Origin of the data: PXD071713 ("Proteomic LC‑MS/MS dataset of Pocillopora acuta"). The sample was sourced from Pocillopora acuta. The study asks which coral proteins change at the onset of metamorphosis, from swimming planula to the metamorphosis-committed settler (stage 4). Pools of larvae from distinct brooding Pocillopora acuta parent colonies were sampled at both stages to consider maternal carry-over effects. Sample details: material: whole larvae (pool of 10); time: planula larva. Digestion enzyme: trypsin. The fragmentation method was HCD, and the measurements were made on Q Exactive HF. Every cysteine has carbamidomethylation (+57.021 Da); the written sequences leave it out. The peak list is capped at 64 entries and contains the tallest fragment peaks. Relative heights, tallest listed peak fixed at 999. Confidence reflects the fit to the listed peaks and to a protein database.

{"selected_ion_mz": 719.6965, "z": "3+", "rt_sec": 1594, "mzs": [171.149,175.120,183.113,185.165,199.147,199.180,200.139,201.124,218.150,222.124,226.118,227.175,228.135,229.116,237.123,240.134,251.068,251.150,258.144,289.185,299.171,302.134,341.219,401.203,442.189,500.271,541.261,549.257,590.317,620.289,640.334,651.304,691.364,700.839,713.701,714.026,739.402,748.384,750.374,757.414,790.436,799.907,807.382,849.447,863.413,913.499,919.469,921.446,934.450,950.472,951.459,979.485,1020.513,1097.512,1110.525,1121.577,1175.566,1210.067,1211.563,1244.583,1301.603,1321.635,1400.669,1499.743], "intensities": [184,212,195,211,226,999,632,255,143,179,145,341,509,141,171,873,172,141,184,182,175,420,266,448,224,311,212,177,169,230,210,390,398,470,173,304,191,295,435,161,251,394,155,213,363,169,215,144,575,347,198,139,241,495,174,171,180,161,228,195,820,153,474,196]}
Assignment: EKSDVVVVGFYADKESDAAK, almost certain
Mods: none; Calculated monoisotopic mass: 2156.0637 Da; Error: +1.8 ppm; Explained intensity: 59%; Neutral mass: 2156.068 Da
What each peak is: 218.150 y2 +AK, 289.185 y3 +A, 620.289 y6 +ESD, 748.384 y7 +K, 863.413 y8 +D, 934.450 y9 +A, 1097.512 y10 +Y, 549.257 y10^2, 1244.583 y11 +F, 1301.603 y12 +G, 651.304 y12^2, 1400.669 y13 +V, 700.839 y13^2, 1499.743 y14 +V, 750.374 y14^2, 799.907 y15^2 +V, 849.447 y16^2 +V, 950.472 y18^2 +SD, 258.144 b2 +EK, 757.414 b7, 913.499 b9 +VG, 200.139 y2-18, 201.124 y2-17, 237.123 y5-18^2, 302.134 y6-17^2, 240.134 b2-18, 442.189 b4-18, 541.261 b5-18, 640.334 b6-18, 739.402 b7-18, 714.026 prec-17^3, 401.203 int(SDVV)
Probably mixed in: LINLAEDDM(ox)TKYKAETTEVTTENVK, 4+, precursor 718.86. Ions: 227.175 b2, 341.219 b3, 590.317 y5, 691.364 y6, 790.436 y7, 919.469 y8, 1121.577 y10